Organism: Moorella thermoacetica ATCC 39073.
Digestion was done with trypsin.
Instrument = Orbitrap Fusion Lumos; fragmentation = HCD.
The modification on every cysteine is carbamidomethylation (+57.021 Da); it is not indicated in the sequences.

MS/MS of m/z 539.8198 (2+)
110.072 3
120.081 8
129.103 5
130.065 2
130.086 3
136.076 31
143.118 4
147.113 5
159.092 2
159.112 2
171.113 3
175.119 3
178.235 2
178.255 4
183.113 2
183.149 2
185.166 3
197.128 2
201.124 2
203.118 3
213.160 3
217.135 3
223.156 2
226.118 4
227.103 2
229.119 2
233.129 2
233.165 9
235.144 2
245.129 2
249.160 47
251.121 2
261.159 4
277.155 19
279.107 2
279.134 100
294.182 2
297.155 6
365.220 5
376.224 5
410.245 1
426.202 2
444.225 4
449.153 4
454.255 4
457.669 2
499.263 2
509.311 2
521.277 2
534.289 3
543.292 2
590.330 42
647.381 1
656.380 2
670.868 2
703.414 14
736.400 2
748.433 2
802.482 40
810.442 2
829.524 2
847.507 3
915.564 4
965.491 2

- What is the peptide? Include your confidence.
  YIVLPQAFK
Match probability: 99%
Competing matches: none in contention

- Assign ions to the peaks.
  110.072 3 none
120.081 8 imm F
129.103 5 y1-H2O
130.065 2 none
130.086 3 y1-NH3
136.076 31 imm Y
143.118 4 none
147.113 5 y1
159.092 2 none
159.112 2 none
171.113 3 none
175.119 3 none
178.235 2 none
178.255 4 none
183.113 2 none
183.149 2 none
185.166 3 internal-IV-CO
197.128 2 none
201.124 2 none
203.118 3 none
213.160 3 internal-IV
217.135 3 none
223.156 2 none
226.118 4 internal-PQ
227.103 2 none
229.119 2 none
233.129 2 none
233.165 9 none
235.144 2 none
245.129 2 none
249.160 47 a2
251.121 2 none
261.159 4 none
277.155 19 b2
279.107 2 none
279.134 100 none
294.182 2 y2
297.155 6 internal-PQA
365.220 5 y3
376.224 5 b3
410.245 1 none
426.202 2 none
444.225 4 internal-PQAF
449.153 4 none
454.255 4 none
457.669 2 none
499.263 2 none
509.311 2 none
521.277 2 none
534.289 3 none
543.292 2 none
590.330 42 y5
647.381 1 none
656.380 2 none
670.868 2 none
703.414 14 y6
736.400 2 none
748.433 2 none
802.482 40 y7
810.442 2 none
829.524 2 none
847.507 3 none
915.564 4 y8
965.491 2 none

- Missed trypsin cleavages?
  It has none.